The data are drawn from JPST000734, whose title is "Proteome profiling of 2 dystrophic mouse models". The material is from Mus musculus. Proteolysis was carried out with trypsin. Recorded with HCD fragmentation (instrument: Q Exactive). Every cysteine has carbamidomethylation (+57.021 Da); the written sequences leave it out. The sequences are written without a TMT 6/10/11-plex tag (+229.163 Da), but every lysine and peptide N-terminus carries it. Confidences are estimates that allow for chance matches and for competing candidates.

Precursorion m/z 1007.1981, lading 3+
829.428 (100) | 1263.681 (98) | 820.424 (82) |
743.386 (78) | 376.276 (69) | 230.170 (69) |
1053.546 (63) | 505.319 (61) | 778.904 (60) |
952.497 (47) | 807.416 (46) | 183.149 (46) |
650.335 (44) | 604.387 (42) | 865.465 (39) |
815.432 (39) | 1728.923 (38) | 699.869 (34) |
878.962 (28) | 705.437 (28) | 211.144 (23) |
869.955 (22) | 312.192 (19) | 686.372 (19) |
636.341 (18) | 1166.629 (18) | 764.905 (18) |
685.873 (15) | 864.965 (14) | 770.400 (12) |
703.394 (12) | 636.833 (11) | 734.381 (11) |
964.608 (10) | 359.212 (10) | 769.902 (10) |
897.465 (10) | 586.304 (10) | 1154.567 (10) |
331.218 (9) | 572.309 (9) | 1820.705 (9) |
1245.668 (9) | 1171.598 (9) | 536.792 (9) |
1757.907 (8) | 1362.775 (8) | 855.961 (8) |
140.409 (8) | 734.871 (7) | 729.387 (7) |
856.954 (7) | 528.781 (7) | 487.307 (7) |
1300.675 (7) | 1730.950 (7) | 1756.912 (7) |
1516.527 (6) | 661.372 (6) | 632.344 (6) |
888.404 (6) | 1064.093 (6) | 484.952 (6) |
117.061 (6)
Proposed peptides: {"ETSRPNWAQVSATVPITSCTVEK": "99%"}
Mods: only the fixed ones | Formula: C125[13C]8H217N33[15N]2O42S | Monoisotopic mass: 3018.5850 Da | Precursor error: -4.2 ppm | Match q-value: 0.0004 | Source protein: Titin (Ttn, A2ASS6) | Residues: 21218-21240 | Taxon: Mus musculus | Precursor neutral mass: 3018.572 Da | Residues whose order the peaks leave open: T2-R4, P5-A8
Fragment annotation:
376.28	y1
505.32	y2
604.39	y3
705.44	y4
865.47	y5
952.50	y6
1053.55	y7
1166.63	y8
1263.68	y9
632.34	y9++
359.21	b1
703.39	b4
1171.60	b8
586.30	b8++
650.34	b9++
699.87	b10++
743.39	b11++
778.90	b12++
829.43	b13++
1756.91	b14
878.96	b14++
487.31	y2-H2O
1245.67	y9-H2O
686.37	b4-NH3
897.47	b6-NH3
734.38	b11-H2O++
734.87	b11-NH3++
769.90	b12-H2O++
820.42	b13-H2O++
869.96	b14-H2O++
331.22	a1
1728.92	a14
183.15	int PI-CO
211.14	int PI
312.19	int PIT
230.17	intact tag
770.40	b12-H2O++ isotope
1757.91	b14 isotope